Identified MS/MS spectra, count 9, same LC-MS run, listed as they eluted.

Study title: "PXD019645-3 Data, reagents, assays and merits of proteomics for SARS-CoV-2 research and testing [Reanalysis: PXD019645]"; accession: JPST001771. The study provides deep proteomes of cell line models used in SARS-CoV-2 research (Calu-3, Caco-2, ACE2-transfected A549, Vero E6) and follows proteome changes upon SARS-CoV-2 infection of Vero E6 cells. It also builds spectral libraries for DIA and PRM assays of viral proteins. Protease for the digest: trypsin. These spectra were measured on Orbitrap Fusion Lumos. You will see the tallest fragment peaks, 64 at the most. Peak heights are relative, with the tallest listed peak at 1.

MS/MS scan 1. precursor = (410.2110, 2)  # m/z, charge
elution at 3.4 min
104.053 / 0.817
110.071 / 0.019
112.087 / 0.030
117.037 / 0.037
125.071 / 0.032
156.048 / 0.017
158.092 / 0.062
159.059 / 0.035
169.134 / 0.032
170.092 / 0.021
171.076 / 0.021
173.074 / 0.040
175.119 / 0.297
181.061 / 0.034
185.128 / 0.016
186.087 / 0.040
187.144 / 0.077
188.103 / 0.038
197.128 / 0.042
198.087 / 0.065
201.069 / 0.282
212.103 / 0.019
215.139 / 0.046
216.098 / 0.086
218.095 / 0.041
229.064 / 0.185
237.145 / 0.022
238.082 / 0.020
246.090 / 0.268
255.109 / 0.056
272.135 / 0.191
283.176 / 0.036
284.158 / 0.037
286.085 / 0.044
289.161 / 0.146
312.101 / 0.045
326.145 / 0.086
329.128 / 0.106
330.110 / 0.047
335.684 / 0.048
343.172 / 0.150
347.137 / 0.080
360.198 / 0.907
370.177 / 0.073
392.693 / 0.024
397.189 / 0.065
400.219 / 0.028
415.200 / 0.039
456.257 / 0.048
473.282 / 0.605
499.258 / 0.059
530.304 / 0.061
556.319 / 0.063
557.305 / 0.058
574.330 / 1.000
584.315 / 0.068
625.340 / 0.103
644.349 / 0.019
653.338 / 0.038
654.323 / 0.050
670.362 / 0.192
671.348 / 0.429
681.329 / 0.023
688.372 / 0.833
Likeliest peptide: MNTLANR (near certain)
Fragment matches:
* 574.33 = y5
* 360.20 = y3
* 688.37 = y6
* 104.05 = M immonium
* 473.28 = y4
* 671.35 = y6-NH3
* 175.12 = y1
* 246.09 = b2
* 670.36 = y6-H2O
* 272.14 = y2-NH3
* 229.06 = b2-NH3
* 343.17 = y3-NH3
* 289.16 = y2
* 329.13 = b3-H2O
* 216.10 = NT internal
* 347.14 = b3
* 187.14 = TL-CO internal
* 198.09 = NT-H2O internal
* 556.32 = y5-H2O
* 158.09 = y1-NH3
* 557.31 = y5-NH3
* 335.68 = y6-H2O++
* 456.26 = y4-NH3
* 330.11 = b3-NH3
* 215.14 = TL internal
* 197.13 = TL-H2O internal
* 218.10 = a2
* 186.09 = AN internal
* 188.10 = NT-CO internal
* 112.09 = R-NH3 immonium
* 400.22 = NTLA internal
* 237.15 = y4++
* 185.13 = LA internal

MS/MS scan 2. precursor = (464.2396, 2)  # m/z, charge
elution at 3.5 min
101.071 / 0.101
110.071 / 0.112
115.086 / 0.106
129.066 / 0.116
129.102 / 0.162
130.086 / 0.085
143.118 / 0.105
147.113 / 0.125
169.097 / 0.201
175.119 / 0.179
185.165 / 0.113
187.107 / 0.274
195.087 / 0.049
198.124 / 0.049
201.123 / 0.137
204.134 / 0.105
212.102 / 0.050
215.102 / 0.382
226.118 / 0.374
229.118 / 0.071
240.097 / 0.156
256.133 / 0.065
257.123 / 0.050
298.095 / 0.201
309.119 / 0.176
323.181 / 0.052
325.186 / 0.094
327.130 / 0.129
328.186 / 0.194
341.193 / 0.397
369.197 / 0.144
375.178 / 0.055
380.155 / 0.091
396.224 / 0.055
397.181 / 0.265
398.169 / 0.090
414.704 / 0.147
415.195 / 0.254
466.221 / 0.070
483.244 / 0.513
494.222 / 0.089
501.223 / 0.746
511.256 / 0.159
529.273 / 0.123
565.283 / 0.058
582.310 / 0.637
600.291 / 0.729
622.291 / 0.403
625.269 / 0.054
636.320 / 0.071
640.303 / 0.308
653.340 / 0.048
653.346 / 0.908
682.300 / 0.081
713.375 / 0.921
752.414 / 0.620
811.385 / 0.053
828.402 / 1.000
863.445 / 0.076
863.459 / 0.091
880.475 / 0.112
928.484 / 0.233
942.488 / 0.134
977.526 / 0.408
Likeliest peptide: VDLVC(cam)HGK (near certain)
Fragment matches:
* 828.40 = y7
* 713.38 = y6
* 501.22 = y4
* 600.29 = y5
* 341.19 = y3
* 215.10 = b2
* 187.11 = a2
* 328.19 = b3
* 129.10 = y1-H2O
* 414.70 = y7++
* 147.11 = y1
* 110.07 = H immonium
* 204.13 = y2
* 130.09 = y1-NH3
* 323.18 = y3-H2O
Likely interfering peptide: QQSAPQVAVNGHR, 3+, precursor 464.58. Ions: y1 175.12, b2 257.12, y3 369.20, b4 415.20, y4 483.24, y5 582.31, b6 640.30, y6 653.35, y7 752.41, y8 880.48, y9 977.53

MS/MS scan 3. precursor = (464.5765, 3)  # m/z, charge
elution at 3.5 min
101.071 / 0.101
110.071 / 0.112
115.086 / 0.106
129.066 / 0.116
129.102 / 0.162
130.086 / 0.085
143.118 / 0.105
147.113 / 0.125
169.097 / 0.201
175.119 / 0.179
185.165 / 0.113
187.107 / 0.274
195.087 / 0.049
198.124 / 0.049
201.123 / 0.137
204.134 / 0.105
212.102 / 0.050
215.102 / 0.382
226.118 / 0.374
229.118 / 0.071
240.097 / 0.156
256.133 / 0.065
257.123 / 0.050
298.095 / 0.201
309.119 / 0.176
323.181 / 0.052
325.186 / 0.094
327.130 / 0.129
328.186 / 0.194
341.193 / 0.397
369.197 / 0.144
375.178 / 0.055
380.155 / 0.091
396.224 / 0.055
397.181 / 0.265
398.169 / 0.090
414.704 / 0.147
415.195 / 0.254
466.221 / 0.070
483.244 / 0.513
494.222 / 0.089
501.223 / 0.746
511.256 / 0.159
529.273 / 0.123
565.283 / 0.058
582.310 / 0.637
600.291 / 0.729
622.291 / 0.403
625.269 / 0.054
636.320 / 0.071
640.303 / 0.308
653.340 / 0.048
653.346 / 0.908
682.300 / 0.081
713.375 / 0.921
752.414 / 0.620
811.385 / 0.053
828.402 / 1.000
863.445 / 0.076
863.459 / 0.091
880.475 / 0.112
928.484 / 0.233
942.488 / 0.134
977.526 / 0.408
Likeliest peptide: QQSAPQVAVNGHR (near certain)
Fragment matches:
* 653.35 = y6
* 582.31 = y5
* 752.41 = y7
* 483.24 = y4
* 977.53 = y9
* 622.29 = b6-H2O
* 226.12 = PQ internal
* 640.30 = b6
* 397.18 = b4-H2O
* 415.20 = b4
* 169.10 = AP internal
* 175.12 = y1
* 240.10 = b2-NH3
* 369.20 = y3
* 327.13 = b3-NH3
* 880.48 = y8
* 110.07 = H immonium
* 101.07 = a1
* 325.19 = PQV internal
* 398.17 = b4-NH3
* 863.45 = y8-NH3
* 636.32 = y6-NH3
* 565.28 = y5-NH3
* 396.22 = APQV internal
* 257.12 = b2
* 198.12 = PQ-CO internal
* 195.09 = GH internal
Likely interfering peptide: VDLVC(cam)HGK, 2+, precursor 464.24. Ions: y1 147.11, y2 204.13, b2 215.10, b3 328.19, y3 341.19, y4 501.22, y5 600.29, y6 713.38, y7 828.40

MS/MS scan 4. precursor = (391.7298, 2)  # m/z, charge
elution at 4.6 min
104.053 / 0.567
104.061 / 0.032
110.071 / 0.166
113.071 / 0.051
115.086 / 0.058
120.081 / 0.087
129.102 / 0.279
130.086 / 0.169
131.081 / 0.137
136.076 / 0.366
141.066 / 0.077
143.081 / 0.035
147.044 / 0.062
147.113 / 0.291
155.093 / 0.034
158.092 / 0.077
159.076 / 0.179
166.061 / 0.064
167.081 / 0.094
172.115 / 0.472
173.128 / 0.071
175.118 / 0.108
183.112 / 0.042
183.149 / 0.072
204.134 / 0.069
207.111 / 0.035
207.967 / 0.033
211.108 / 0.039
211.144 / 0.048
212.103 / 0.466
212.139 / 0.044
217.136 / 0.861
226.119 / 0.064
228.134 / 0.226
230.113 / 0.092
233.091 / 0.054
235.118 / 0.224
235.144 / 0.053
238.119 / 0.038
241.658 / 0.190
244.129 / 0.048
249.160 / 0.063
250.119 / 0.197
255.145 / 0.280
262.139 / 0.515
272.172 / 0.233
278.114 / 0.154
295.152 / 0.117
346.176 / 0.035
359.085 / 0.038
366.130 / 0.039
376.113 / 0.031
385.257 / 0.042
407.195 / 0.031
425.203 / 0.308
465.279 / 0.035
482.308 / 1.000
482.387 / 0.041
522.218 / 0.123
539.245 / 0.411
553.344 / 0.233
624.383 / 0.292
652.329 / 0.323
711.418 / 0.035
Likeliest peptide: ASAAPLPR (near certain)
Fragment matches:
* 482.31 = y4
* 212.10 = b3-H2O
* 624.38 = y6
* 255.15 = y2-NH3
* 272.17 = y2
* 553.34 = y5
* 241.66 = y4++
* 159.08 = b2
* 131.08 = a2
* 175.12 = y1
* 230.11 = b3
* 141.07 = b2-H2O
* 158.09 = y1-NH3
* 385.26 = y3
* 465.28 = y4-NH3
* 711.42 = y7

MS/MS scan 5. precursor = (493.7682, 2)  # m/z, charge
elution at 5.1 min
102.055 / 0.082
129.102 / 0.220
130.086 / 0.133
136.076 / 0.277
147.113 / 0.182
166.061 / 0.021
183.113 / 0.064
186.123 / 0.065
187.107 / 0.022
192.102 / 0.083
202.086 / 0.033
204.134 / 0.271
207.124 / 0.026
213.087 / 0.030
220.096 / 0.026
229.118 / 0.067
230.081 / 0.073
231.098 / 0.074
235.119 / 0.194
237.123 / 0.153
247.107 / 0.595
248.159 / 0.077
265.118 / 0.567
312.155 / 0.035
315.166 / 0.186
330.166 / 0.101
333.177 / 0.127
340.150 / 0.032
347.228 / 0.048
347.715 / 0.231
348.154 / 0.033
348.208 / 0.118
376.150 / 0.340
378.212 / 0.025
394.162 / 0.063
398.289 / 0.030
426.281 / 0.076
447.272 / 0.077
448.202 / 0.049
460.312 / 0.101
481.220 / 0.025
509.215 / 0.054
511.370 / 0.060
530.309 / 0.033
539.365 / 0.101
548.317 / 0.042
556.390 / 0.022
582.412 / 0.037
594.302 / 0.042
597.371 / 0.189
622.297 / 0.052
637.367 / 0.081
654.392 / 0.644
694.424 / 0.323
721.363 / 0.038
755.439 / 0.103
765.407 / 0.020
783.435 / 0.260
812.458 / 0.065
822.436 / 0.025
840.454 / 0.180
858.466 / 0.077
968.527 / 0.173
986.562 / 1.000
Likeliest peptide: EYPHIVTK (near certain)
Fragment matches:
* 265.12 = a2
* 694.42 = y6
* 136.08 = Y immonium
* 347.72 = y6++
* 129.10 = y1-H2O
* 597.37 = y5
* 147.11 = y1
* 840.45 = y7-NH3
* 130.09 = y1-NH3
* 460.31 = y4
* 102.06 = a1
* 447.27 = PHIV internal
* 248.16 = y2
* 509.22 = b4-H2O
* 622.30 = b5-H2O
* 347.23 = y3
* 548.32 = PHIVT internal
* 721.36 = b6-H2O

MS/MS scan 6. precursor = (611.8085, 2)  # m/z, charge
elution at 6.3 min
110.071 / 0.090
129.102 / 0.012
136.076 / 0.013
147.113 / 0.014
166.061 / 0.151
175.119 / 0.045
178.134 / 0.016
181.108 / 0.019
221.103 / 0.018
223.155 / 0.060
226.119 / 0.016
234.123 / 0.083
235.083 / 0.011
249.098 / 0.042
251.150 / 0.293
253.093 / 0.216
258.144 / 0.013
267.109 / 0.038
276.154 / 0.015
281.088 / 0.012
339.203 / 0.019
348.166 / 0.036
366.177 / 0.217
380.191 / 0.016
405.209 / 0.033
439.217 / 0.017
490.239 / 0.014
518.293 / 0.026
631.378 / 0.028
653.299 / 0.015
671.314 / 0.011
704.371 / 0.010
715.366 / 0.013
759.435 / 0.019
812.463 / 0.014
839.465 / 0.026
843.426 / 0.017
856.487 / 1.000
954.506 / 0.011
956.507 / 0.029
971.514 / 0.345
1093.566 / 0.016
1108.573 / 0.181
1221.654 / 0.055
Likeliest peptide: EHLQYLYEK (very likely)
Fragment matches:
* 110.07 = H immonium
* 249.10 = b2-H2O
* 267.11 = b2
* 956.51 = y7
* 439.22 = y3
* 843.43 = y6
* 1093.57 = y8
* 380.19 = b3
* 653.30 = b5-H2O
* 276.15 = y2
* 147.11 = y1
* 490.24 = b4-H2O
* 715.37 = y5
* 258.14 = y2-H2O
* 136.08 = Y immonium
* 129.10 = y1-H2O
* 671.31 = b5

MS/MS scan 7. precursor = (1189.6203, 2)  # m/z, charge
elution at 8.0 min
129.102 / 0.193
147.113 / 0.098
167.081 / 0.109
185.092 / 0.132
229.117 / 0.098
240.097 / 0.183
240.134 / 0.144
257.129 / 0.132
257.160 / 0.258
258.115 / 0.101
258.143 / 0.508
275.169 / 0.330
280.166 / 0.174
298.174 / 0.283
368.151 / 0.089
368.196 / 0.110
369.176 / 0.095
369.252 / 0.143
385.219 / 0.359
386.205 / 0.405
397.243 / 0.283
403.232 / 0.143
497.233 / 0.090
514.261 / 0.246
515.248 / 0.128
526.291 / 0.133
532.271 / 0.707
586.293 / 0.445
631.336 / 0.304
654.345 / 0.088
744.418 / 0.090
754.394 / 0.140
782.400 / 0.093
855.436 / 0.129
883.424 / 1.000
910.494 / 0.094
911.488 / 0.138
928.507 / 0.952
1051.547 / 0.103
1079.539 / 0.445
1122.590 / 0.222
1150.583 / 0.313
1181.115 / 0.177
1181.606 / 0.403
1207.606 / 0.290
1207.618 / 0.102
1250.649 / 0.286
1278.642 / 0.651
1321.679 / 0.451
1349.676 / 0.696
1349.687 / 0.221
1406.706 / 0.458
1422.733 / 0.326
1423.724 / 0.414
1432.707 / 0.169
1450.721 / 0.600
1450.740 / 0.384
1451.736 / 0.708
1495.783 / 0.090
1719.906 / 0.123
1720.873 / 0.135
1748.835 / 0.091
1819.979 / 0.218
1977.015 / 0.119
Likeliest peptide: NSVERPAEPVAGAATPSLVEQQK (near certain)
Fragment matches:
* 883.42 = b8
* 928.51 = y8
* 1451.74 = b15 isotope
* 532.27 = y4
* 1349.68 = b14
* 1278.64 = b13
* 1450.72 = b15
* 258.14 = y2-NH3
* 1321.68 = a14
* 586.29 = b5
* 1079.54 = b10
* 1423.72 = a15 isotope
* 386.21 = y3-NH3
* 385.22 = y3-H2O
* 275.17 = y2
* 1422.73 = a15
* 1150.58 = b11
* 631.34 = y5
* 1207.61 = b12
* 1250.65 = a13
* 298.17 = PSL internal
* 397.24 = PSLV internal
* 257.16 = y2-H2O
* 514.26 = y4-H2O
* 1122.59 = a11
* 129.10 = y1-H2O
* 1181.12 = prec-NH3++
* 280.17 = PSL-H2O internal
* 1432.71 = b15-H2O
* 403.23 = y3
* 754.39 = b7
* 911.49 = y8-NH3
* 185.09 = PS internal
* 515.25 = y4-NH3
* 167.08 = PS-H2O internal
* 1051.55 = a10
* 147.11 = y1
* 229.12 = VE internal
* 910.49 = y8-H2O
* 744.42 = y6
* 654.35 = PSLVEQ internal

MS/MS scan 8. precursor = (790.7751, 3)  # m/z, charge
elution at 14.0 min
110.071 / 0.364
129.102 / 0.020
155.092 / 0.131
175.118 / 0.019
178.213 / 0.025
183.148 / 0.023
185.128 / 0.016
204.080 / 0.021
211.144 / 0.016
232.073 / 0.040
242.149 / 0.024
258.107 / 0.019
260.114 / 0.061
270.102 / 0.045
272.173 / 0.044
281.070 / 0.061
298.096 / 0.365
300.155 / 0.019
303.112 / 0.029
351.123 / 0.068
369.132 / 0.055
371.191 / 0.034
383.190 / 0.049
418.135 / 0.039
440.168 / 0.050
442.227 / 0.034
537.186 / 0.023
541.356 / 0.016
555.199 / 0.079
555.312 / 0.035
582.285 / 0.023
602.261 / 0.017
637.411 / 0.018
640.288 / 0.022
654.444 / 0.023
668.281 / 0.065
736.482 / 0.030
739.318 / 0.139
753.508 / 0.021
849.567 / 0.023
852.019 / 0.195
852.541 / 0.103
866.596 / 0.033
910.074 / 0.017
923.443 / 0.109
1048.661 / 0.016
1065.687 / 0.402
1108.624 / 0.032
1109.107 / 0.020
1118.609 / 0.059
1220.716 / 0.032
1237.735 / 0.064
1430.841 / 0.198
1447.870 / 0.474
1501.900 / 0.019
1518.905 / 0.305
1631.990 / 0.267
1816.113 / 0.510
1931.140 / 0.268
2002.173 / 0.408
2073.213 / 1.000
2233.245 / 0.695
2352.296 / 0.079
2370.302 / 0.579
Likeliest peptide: HC(cam)AADLALAPLGDAQLVLLRPR (near certain)
Fragment matches:
* 2073.21 = y20
* 2233.25 = y21
* 2370.30 = prec
* 1816.11 = y17
* 1447.87 = y13
* 2002.17 = y19
* 1065.69 = y9
* 298.10 = b2
* 110.07 = H immonium
* 1518.91 = y14
* 1931.14 = y18
* 1631.99 = y15
* 1430.84 = y13-NH3
* 852.02 = y16++
* 739.32 = b7
* 923.44 = b9
* 555.20 = b5
* 351.12 = b3-H2O
* 668.28 = b6
* 1237.74 = y11
* 369.13 = b3
* 440.17 = b4
* 383.19 = PLGD internal
* 270.10 = a2
* 272.17 = y2
* 232.07 = C(cam)A internal
* 418.14 = C(cam)AAD internal
* 371.19 = AADL internal
* 866.60 = y7
* 1220.72 = y11-NH3
* 736.48 = y6-NH3
* 303.11 = C(cam)AA internal
* 242.15 = QL internal
* 183.15 = PL-CO internal
* 582.29 = PLGDAQ internal
* 849.57 = y7-NH3
* 654.44 = y5
* 537.19 = b5-H2O
* 640.29 = a6
* 204.08 = C(cam)A-CO internal
* 753.51 = y6
* 300.16 = ADL internal
* 258.11 = AAD internal
* 175.12 = y1
* 637.41 = y5-NH3
* 1048.66 = y9-NH3
* 541.36 = y4
* 211.14 = PL internal
* 185.13 = LA internal

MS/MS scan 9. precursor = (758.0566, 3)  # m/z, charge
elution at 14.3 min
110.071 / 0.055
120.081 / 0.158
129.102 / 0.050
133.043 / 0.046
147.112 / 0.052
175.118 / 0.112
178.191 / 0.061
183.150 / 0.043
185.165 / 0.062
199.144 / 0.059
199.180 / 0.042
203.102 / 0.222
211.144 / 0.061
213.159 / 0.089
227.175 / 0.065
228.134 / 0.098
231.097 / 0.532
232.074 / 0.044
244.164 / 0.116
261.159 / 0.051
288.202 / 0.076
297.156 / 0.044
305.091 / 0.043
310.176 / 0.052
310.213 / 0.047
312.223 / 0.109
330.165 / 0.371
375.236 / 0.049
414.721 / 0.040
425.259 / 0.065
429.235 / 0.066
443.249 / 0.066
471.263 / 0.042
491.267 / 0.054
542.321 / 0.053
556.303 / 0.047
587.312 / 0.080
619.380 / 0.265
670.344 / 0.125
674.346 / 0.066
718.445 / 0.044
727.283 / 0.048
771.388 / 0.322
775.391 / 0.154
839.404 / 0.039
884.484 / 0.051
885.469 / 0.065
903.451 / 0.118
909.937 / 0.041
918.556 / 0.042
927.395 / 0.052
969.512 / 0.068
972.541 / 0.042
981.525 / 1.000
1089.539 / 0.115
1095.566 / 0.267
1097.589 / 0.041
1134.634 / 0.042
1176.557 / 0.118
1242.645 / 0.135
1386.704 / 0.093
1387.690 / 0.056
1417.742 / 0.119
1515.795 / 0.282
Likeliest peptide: TEVVLLAC(cam)GSFNPITNMHLR (near certain)
Fragment matches:
* 981.53 = y8
* 231.10 = b2
* 330.17 = b3
* 771.39 = y6
* 1095.57 = y9
* 203.10 = a2
* 120.08 = F immonium
* 1242.65 = y10
* 670.34 = y5
* 175.12 = y1
* 1386.70 = y12
* 213.16 = VL internal
* 288.20 = y2
* 429.24 = b4
* 425.26 = y3
* 227.18 = LL internal
* 185.17 = VL-CO internal
* 211.14 = PI internal
* 199.14 = VV internal
* 110.07 = H immonium
* 491.27 = y8++
* 542.32 = b5
* 884.48 = y7
* 556.30 = y4
* 133.04 = C(cam) immonium
* 232.07 = AC(cam) internal
* 183.15 = PI-CO internal
* 305.09 = C(cam)GS internal
* 199.18 = LL-CO internal